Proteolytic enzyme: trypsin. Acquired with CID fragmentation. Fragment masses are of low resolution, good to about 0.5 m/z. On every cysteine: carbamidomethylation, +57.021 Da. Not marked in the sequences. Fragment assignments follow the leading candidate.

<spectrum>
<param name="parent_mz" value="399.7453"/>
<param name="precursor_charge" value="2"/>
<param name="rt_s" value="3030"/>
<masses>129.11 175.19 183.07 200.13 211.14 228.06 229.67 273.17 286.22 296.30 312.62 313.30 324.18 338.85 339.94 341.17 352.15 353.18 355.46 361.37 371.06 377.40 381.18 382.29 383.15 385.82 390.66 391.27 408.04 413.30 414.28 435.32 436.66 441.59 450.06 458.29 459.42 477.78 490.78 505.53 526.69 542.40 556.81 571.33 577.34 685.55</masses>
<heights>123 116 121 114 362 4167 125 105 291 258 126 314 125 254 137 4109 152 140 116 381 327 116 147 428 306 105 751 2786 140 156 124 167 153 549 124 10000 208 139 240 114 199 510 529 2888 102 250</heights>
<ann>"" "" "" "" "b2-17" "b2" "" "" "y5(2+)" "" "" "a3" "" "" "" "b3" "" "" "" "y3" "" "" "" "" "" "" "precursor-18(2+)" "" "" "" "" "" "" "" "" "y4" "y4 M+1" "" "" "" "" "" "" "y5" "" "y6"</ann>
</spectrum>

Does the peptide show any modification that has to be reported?
None.

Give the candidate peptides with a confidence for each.
LNIPSVR (99%)

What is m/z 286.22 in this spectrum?
m/z 286.22 is assigned as y5(2+), that is, the last 5 residues (IPSVR), charge 2+.

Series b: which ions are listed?
b2 and b3.